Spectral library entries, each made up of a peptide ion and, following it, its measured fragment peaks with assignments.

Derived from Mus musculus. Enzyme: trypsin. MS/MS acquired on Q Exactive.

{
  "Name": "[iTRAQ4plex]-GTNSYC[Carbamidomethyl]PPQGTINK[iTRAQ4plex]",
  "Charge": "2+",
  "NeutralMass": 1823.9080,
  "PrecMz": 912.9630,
  "mzs": [1508.823, 998.579, 901.524, 895.445, 868.531, 852.440, 827.347, 799.353, 755.384, 738.361, 736.338, 710.311, 676.410, 649.305, 640.376, 639.325, 621.305, 604.270, 512.264, 504.254, 486.243, 485.321, 476.259, 463.229, 455.242, 452.269, 428.301, 417.223, 405.258, 402.126, 388.268, 380.194, 292.179, 291.214, 274.153, 246.156, 175.119, 145.109, 138.055, 126.055],
  "intensities": [12.9, 41.0, 23.1, 30.2, 25.2, 43.1, 16.9, 21.8, 17.0, 21.5, 21.1, 76.0, 23.6, 26.2, 36.0, 21.7, 15.0, 19.2, 25.8, 39.5, 47.0, 40.7, 14.6, 17.5, 13.0, 14.0, 15.6, 35.4, 38.7, 13.3, 16.4, 15.0, 39.9, 100.0, 18.9, 16.6, 52.4, 37.7, 28.9, 15.9],
  "ion": ["", "y8", "y7", "", "", "", "b6", "a6", "", "", "", "", "y5", "b5-18", "", "", "", "", "", "b4", "b4-18", "", "a4", "", "", "", "", "b3", "y2", "", "", "int(PPQG)", "", "y1", "", "", "", "cleaved tag", "", ""]
}
Probability: 0.98

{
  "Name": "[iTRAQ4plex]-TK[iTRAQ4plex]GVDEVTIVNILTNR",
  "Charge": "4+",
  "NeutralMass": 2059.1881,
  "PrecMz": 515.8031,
  "mzs": [1100.619, 918.515, 789.471, 730.422, 673.383, 648.350, 616.374, 607.357, 601.346, 559.818, 550.813, 550.299, 537.805, 509.294, 503.293, 471.304, 459.760, 454.278, 445.762, 442.302, 431.139, 413.128, 402.247, 395.239, 390.283, 390.209, 386.252, 301.198, 291.215, 289.211, 283.143, 272.135, 258.194, 200.139, 187.086, 175.119, 159.092, 145.109, 136.076, 120.081],
  "intensities": [12.0, 12.2, 10.5, 27.7, 12.3, 9.5, 15.9, 8.3, 26.0, 34.8, 100.0, 18.8, 11.6, 32.0, 44.4, 8.4, 59.5, 55.5, 9.0, 10.9, 10.0, 13.5, 14.7, 40.2, 15.6, 30.3, 8.2, 8.9, 62.0, 10.2, 16.7, 9.2, 9.9, 8.7, 14.8, 26.1, 52.9, 18.7, 30.2, 36.9],
  "ion": ["b8-18", "b6", "b5", "y6", "", "", "y5", "b9-18^2", "", "b8^2", "b8-18^2", "", "", "b7^2", "y4", "", "b6^2", "", "", "", "", "", "", "b5^2", "", "y3", "", "", "", "", "", "y2-17", "", "", "", "y1", "", "cleaved tag", "", ""]
}
Probability: 0.99

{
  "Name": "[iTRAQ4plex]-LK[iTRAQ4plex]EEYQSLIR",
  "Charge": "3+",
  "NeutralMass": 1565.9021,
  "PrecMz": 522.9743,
  "mzs": [1278.705, 1037.525, 897.455, 779.442, 711.908, 657.369, 655.365, 616.378, 601.332, 583.819, 574.814, 540.301, 517.301, 516.971, 504.298, 497.283, 488.319, 476.272, 462.280, 461.248, 443.237, 435.133, 417.222, 400.230, 394.741, 390.210, 380.744, 330.220, 316.223, 307.074, 291.215, 279.654, 279.080, 241.093, 184.072, 175.119, 159.092, 145.108, 136.076, 120.081],
  "intensities": [9.9, 11.1, 20.3, 22.8, 47.8, 24.7, 23.2, 20.9, 11.3, 17.2, 14.4, 27.9, 15.3, 11.5, 46.5, 61.2, 32.0, 13.4, 15.2, 100.0, 25.9, 12.6, 15.5, 10.4, 42.8, 15.8, 21.7, 20.8, 16.6, 14.2, 29.7, 12.3, 27.0, 11.9, 17.3, 41.2, 17.0, 20.3, 23.3, 84.6],
  "ion": ["", "y8", "", "y6", "", "", "y9^2", "y5", "", "b7^2", "b7-18^2", "b6^2", "precursor-17^3", "precursor-18^3", "", "", "y4", "b5^2", "", "", "", "", "", "", "b4^2", "", "", "b3^2", "", "", "", "", "", "", "", "y1", "", "cleaved tag", "Y immonium", ""]
}
Probability: 0.99

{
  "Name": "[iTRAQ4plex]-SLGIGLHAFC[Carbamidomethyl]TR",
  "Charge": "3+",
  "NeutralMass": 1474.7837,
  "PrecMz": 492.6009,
  "mzs": [961.466, 791.360, 685.439, 654.303, 590.363, 583.265, 576.273, 572.354, 571.315, 515.331, 487.336, 474.284, 464.299, 462.285, 446.289, 445.233, 444.699, 442.277, 436.197, 404.299, 402.247, 396.184, 363.214, 345.225, 343.208, 327.214, 326.183, 292.177, 291.215, 283.126, 258.193, 246.156, 232.141, 232.114, 175.119, 158.092, 145.108, 136.076, 120.081, 110.071],
  "intensities": [8.7, 19.4, 15.7, 79.0, 18.3, 40.4, 12.5, 68.9, 11.6, 18.8, 17.3, 11.9, 25.2, 9.6, 10.6, 12.4, 13.0, 16.7, 8.8, 17.8, 41.5, 12.6, 8.4, 26.6, 15.1, 16.8, 11.8, 11.1, 47.2, 12.6, 13.8, 20.7, 11.7, 14.6, 42.3, 12.6, 36.6, 22.9, 24.4, 100.0],
  "ion": ["y8", "y6", "b6", "y5", "", "y4", "", "b5", "", "b4", "a4", "", "", "", "", "", "", "", "y3", "", "b3", "y6^2", "", "b2", "", "b2-18", "", "", "", "", "", "", "b1", "", "y1", "y1-17", "cleaved tag", "", "F immonium", "H immonium"]
}
Probability: 0.99